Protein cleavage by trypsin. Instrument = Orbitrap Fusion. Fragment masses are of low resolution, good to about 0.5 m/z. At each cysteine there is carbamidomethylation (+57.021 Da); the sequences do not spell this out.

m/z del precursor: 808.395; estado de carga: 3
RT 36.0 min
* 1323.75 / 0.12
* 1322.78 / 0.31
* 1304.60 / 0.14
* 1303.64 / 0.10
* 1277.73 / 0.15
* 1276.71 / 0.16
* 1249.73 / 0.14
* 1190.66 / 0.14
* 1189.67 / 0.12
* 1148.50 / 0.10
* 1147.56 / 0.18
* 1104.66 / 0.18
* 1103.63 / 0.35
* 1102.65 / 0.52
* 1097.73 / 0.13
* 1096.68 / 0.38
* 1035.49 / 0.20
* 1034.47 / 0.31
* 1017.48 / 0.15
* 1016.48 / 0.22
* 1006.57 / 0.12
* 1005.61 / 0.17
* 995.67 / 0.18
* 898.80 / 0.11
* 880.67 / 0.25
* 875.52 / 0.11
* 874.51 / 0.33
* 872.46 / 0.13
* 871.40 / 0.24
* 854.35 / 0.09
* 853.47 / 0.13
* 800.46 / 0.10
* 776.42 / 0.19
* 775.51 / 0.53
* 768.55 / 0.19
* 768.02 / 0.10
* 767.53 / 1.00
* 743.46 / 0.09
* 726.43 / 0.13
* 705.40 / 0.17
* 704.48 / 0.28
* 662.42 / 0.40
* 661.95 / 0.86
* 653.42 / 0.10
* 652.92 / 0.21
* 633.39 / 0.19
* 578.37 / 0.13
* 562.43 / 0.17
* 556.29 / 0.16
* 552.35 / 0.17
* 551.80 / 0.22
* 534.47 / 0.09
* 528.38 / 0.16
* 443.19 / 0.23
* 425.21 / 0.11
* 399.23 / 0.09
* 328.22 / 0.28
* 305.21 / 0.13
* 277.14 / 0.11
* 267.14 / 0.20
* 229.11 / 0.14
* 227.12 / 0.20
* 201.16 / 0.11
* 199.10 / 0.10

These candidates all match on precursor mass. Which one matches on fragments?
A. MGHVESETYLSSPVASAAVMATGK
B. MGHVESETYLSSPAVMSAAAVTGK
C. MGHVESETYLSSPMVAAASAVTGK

MGHVESETYLSSPMVAAASAVTGK, candidate C. Compare the matched b and y ions: 12 for A, 13 for B and 16 for C.

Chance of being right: 99%
Labelled peaks:
305.21,y_3+
425.21,b_4+
551.80,y_12++
562.43,y_6+
633.39,y_7+
704.48,y_8+
775.51,y_9+
776.42,y_9+ iso1
853.47,b_8-H2O+
871.40,b_8+
872.46,b_8+ iso1
874.51,y_10+
875.52,y_10+ iso1
1005.61,y_11+
1006.57,y_11+ iso1
1016.48,b_9-H2O+
1017.48,b_9-H2O+ iso1
1034.47,b_9+
1035.49,b_9+ iso1
1102.65,y_12+
1103.63,y_12+ iso1
1147.56,b_10+
1148.50,b_10+ iso1
1189.67,y_13+
1276.71,y_14+
1277.73,y_14+ iso1
1303.64,b_12-H2O+